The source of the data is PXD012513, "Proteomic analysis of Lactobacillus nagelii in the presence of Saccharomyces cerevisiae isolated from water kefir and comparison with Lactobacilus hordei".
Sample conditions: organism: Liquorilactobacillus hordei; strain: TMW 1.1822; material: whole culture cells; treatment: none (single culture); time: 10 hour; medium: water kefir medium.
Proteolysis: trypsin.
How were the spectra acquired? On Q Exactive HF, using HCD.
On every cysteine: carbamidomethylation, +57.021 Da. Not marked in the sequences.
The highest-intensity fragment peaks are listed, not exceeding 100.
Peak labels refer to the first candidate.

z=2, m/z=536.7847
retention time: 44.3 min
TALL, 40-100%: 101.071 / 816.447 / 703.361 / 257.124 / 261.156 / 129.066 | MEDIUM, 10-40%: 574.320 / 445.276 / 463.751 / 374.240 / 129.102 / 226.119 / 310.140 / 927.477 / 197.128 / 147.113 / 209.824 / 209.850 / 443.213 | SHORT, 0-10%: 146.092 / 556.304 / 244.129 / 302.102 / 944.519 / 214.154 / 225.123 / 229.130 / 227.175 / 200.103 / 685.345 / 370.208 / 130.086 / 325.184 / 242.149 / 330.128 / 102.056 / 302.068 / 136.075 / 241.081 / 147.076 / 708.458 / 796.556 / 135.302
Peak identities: 147.113 -> y1 +K; 261.156 -> y2 +N; 374.240 -> y3 +I; 445.276 -> y4 +A; 574.320 -> y5 +E; 703.361 -> y6 +E; 816.447 -> y7 +L; 129.066 -> b2 +GA; 257.124 -> b3 +Q; 370.208 -> b4 +L; 129.102 -> y1-H2O; 130.086 -> y1-NH3; 244.129 -> y2-NH3; 556.304 -> y5-H2O; 685.345 -> y6-H2O; 927.477 -> y8-NH3; 463.751 -> y8-H2O^2+; 101.071 -> a2; 229.130 -> a3; 200.103 -> int AQ; 214.154 -> int QL-CO; 242.149 -> int QL; 330.128 -> int EEA; 443.213 -> int LEEA; 102.056 -> imm. E
Assignment: GAQLEEAINK
ID confidence: 99%
PTMs: none
Molecular formula: C45H77N13O17
Precursor mass error: -1.1 ppm
Cleavages seen: 8 of 9
Taxon: Liquorilactobacillus hordei
Measured neutral mass: 1071.555 Da